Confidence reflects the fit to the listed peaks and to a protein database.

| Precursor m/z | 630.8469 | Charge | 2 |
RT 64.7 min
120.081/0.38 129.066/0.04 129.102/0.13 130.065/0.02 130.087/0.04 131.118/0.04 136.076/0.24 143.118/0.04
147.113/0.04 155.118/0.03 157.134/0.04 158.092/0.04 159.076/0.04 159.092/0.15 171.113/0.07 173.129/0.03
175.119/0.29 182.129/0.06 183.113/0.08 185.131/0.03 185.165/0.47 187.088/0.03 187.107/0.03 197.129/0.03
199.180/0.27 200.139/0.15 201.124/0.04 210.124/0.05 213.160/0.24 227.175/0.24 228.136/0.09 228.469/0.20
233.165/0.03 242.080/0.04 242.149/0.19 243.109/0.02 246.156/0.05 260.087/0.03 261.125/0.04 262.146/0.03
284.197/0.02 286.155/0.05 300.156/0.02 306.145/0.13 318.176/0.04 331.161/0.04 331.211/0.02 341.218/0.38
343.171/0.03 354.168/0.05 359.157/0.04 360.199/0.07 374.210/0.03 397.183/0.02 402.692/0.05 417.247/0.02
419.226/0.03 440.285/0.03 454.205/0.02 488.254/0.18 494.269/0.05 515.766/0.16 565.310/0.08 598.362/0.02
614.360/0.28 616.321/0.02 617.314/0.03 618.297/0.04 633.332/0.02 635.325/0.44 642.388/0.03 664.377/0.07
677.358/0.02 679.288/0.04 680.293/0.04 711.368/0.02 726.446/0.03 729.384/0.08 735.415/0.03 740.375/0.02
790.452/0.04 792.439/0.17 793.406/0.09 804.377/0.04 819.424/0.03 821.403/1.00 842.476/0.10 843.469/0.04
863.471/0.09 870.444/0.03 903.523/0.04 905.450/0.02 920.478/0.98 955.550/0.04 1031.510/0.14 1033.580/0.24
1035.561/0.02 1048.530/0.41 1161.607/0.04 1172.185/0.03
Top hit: VLQVWFQNAR [65%]; or VIQVWFQNAR [30%]
I/L variants: identical fragment masses.
Precursor neutral mass: 1259.679 Da
Peak annotations (top candidate):
120.081,Imm-F
158.092,y1-NH3
159.092,Imm-W
175.119,y1
185.165,a2
200.139,int. QV-CO
213.160,b2
228.136,int. QV
242.149,int. LQ
243.109,int. QN
246.156,y2
286.155,int. VW
341.218,b3
343.171,y3-NH3
360.199,y3
402.692,y6-NH3^2+
440.285,b4
488.254,y4
618.297,y5-NH3
635.325,y5
804.377,y6-NH3
821.403,y6
920.478,y7
1031.510,y8-NH3
1048.530,y8
1161.607,y9
Apparently also in the isolation window: LLLGAGAVAYGVR, charge 2, m/z 630.38; its peaks: b2 227.175, y3 331.211, y4 494.269, y5 565.310, y6 664.377, y7 735.415, y8 792.439, y9 863.471, y11 1033.580

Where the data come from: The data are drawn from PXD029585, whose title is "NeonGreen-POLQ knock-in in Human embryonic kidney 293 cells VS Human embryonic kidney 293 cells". The sample was taken from Homo sapiens. Sample details: strain: HEK-293T; material: nuclear extract; extract: mNeonGreen-Trap immunoprecipitation. Proteins were subjected to digestion with trypsin. The mass spectrometer used was Orbitrap Exploris 480, with HCD as the fragmentation method.